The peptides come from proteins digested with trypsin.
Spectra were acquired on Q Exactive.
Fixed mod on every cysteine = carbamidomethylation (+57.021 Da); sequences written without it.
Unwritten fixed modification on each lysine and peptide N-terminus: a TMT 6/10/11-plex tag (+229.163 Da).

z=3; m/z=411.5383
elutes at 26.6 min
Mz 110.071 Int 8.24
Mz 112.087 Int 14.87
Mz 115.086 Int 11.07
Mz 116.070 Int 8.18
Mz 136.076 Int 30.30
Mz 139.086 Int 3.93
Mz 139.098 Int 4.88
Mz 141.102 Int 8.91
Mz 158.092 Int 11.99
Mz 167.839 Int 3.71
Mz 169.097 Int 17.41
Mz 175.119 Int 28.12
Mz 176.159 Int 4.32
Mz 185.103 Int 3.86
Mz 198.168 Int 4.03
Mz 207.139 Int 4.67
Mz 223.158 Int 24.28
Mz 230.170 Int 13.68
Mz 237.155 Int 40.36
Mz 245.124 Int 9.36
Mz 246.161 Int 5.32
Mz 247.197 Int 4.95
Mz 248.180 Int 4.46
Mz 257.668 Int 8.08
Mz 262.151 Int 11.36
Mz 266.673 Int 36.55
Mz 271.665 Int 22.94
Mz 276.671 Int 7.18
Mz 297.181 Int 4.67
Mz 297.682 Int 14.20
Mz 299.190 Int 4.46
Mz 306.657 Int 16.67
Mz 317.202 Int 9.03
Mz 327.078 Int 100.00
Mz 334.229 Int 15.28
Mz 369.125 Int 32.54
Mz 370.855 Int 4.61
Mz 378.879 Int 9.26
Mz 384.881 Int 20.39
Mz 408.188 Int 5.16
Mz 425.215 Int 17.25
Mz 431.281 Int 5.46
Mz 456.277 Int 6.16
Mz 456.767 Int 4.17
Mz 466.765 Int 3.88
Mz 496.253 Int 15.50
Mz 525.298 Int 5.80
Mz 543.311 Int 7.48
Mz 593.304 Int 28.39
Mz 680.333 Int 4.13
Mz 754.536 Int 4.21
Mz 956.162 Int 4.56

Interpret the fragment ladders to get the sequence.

Precursor at m/z 411.5383 and 3+, hence neutral mass 1231.593 Da.

y ladder, starting at 19.018 for water plus a proton, read from the C-terminus:
y1 175.119: +156.101 = R
y2 262.151: +87.032 = S
y3 425.215: +163.064 = Y
y4 496.253: +71.038 = A
y5 593.304: +97.051 = P
Delta mass, final y ion to intact peptide (MH+): 639.30 = a stretch of undetermined residues

These singly charged ions give only part of the sequence: (639.30 Da)PAYSR.

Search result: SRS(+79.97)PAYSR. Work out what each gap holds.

Gap 639.30 -> (+229.16)-SRS(+79.97) (639.294)
Peptide mass: 1231.591 Da (calculated).

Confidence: very high
Fragment matches: 175.12 (y1 +R), 262.15 (y2 +S), 425.22 (y3 +Y), 496.25 (y4 +A), 593.30 (y5 +P), 317.20 (b1 +S), 237.16 (b2^2+ +R), 158.09 (y1-NH3), 245.12 (y2-NH3), 408.19 (y3-NH3), 456.28 (b2-NH3), 271.67 (b3-H3PO4^2+), 378.88 (parent-H3PO4^3+), 112.09 (R-NH3 immonium), 136.08 (Y immonium), 230.17 (tag ion)